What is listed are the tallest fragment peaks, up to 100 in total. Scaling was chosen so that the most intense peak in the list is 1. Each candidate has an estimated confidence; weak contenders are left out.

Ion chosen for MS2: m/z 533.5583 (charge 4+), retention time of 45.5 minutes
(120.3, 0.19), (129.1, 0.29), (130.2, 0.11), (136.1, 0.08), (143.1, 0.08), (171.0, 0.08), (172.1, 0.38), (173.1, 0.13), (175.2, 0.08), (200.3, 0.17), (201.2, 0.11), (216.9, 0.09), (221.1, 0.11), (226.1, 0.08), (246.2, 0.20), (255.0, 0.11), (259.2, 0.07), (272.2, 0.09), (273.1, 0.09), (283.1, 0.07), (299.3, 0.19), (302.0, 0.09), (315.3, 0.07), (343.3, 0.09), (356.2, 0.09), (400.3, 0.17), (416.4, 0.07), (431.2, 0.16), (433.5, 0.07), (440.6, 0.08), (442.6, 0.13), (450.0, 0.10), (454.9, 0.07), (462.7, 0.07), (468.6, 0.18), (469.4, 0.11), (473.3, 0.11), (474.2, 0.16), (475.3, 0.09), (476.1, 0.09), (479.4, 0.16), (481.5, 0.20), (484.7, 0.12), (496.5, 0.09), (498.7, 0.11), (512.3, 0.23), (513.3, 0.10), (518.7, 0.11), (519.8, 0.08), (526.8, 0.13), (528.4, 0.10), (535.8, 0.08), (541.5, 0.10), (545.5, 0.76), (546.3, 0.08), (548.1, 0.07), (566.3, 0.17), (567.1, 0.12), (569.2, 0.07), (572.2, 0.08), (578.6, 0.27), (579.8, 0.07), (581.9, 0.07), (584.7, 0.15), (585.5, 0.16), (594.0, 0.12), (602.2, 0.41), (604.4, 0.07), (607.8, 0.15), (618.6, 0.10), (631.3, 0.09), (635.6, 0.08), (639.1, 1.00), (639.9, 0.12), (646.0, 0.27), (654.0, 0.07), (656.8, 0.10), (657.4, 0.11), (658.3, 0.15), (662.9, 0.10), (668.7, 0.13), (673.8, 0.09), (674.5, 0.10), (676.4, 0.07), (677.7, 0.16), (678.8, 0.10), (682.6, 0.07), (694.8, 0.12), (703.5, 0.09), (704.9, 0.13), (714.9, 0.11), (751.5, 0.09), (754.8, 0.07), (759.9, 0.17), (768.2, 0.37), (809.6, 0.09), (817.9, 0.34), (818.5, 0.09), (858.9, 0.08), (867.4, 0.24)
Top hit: (+57.02)-AAQAVVEDGVARPILVGRPR, probability 0.70; else something else, probability 0.30
Observed mass: 2130.204 Da
Fragment ions: y15+++ at 545.5, y17+++ at 602.2, a2 at 172.1, y14++ at 768.2, y15++ at 817.9, b1 at 129.1, y12++ at 646.0, y13++ at 703.5, y2 at 272.2, y1 at 175.2

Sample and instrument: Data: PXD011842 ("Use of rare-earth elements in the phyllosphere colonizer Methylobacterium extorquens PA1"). Sample species: Methylorubrum extorquens PA1. Conditions of this sample: strain: PA1; material: bacterial cells. Enzyme used for proteolysis: trypsin. Tandem mass spectra were obtained on Orbitrap Fusion by means of HCD fragmentation. Fragments were measured at unit resolution, so match them within 0.5 m/z.